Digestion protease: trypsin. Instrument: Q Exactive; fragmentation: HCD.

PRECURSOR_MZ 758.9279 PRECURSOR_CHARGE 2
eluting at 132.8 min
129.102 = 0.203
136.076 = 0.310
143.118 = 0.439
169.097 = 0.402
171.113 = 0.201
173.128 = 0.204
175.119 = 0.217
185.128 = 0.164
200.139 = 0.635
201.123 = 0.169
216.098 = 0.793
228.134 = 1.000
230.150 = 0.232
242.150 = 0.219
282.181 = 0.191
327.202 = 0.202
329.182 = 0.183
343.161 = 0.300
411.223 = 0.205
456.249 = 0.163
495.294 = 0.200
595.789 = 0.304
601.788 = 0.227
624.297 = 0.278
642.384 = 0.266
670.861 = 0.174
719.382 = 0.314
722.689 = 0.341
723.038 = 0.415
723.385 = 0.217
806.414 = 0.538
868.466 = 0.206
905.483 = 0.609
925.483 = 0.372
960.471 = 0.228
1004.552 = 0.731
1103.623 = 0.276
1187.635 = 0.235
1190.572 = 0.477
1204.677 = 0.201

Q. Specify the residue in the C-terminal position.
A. R = arginine.

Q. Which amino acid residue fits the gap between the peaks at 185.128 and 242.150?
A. The residue mass of glycine (G) is 57.021, which matches the gap of 57.022.

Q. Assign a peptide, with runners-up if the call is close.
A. LAGATVVVSPYVAGGR [0.99]

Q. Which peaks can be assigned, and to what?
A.
136.076: immonium Y
175.119: y1
185.128: b2
228.134: int VAG
242.150: b3
329.182: int GATV
495.294: b6-18
719.382: y7
806.414: y8
905.483: y9
1004.552: y10
1103.623: y11
1187.635: y12-17
1204.677: y12